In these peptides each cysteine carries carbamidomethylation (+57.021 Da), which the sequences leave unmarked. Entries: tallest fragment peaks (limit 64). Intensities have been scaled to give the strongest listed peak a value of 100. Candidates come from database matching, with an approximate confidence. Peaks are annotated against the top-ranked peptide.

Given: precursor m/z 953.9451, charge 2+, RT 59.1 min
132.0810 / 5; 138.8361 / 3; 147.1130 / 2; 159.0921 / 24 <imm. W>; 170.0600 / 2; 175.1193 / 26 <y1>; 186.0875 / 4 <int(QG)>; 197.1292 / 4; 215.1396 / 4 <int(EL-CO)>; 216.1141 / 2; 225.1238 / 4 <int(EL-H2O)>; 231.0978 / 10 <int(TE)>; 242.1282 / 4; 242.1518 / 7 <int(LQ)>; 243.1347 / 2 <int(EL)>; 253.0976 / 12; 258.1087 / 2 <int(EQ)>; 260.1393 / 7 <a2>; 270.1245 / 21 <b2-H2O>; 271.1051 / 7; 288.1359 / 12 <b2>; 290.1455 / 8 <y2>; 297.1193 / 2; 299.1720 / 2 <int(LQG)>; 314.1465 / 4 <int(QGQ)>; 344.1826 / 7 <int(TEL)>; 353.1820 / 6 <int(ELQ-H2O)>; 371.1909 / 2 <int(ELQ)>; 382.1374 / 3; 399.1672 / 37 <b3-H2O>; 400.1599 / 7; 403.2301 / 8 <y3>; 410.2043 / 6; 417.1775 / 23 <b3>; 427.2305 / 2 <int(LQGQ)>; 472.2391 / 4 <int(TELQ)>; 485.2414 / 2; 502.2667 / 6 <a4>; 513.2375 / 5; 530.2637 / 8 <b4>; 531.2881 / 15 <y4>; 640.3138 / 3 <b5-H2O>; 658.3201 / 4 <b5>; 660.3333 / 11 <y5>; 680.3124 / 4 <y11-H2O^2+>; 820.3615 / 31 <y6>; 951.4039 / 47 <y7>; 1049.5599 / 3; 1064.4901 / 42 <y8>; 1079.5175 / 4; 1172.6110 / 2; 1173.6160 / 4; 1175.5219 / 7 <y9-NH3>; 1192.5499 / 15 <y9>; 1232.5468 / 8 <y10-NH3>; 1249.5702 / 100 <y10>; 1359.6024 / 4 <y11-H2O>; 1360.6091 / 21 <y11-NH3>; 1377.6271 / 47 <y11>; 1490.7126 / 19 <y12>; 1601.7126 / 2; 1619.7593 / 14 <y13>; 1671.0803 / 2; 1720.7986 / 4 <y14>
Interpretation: WTELQGQLMCEQLDR
Est. probability: 0.99
Elemental formula: C80H127N23O27S2
Monoisotopic mass: 1905.8713 Da
Mass error: +2.3 ppm
Matched intensity: 89%
Bond coverage: 14 of 14
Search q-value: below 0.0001
Species: Drosophila melanogaster
Precursor neutral mass: 1905.876 Da
Order not fixed by the main ion series: none

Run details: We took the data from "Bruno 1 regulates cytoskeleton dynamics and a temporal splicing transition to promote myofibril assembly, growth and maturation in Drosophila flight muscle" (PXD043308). Taxonomy: Drosophila melanogaster. Conditions of this sample: material: flight muscle. Digestion enzyme: trypsin. The instrument was Q Exactive HF, and the fragmentation method was HCD.